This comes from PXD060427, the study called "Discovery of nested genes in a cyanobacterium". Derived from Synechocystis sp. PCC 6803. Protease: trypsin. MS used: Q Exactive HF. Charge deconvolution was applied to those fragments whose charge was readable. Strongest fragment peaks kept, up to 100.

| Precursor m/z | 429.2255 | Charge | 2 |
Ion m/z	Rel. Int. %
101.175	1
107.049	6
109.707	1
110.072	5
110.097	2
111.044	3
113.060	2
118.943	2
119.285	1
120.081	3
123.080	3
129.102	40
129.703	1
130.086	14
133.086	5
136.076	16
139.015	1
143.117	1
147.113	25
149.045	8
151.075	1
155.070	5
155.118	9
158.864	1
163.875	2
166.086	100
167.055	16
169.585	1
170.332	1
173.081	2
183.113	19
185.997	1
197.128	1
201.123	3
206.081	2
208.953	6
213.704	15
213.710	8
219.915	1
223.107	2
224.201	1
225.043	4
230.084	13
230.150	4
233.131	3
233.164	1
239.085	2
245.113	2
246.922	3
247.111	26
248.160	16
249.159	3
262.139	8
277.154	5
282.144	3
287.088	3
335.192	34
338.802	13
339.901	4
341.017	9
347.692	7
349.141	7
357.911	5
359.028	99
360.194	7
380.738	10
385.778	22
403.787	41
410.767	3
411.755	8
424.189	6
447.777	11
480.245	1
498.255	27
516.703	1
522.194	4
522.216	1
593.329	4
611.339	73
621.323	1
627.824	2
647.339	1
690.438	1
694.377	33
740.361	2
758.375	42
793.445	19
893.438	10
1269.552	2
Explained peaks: 611.339: y5+, 758.375: y6+, 129.102: y1-H2O+, 335.192: y3+, 694.377: y6-CH4SO+, 498.255: y4+, 247.111: b2+, 147.113: y1+, 183.113: b2-CH4SO+, 248.160: y2+, 136.076: imm(Y), 130.086: y1-NH3+, 360.194: b3+, 424.189: int M(+15.99)LY, 230.150: y2-H2O+, 593.329: y5-H2O+, 740.361: y6-H2O+, 647.339: b6-CH4SO+, 480.245: y4-H2O+
Call: VM(+15.99)LYSTK, 99%
Matched intensity: 41% | Bonds covered: 6 of 6 | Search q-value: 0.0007 | Source protein: Large ribosomal subunit protein uL24 (rplX, P73309) | Location: 80-86 | Organism: Synechocystis sp. | Residues the ladder does not order: none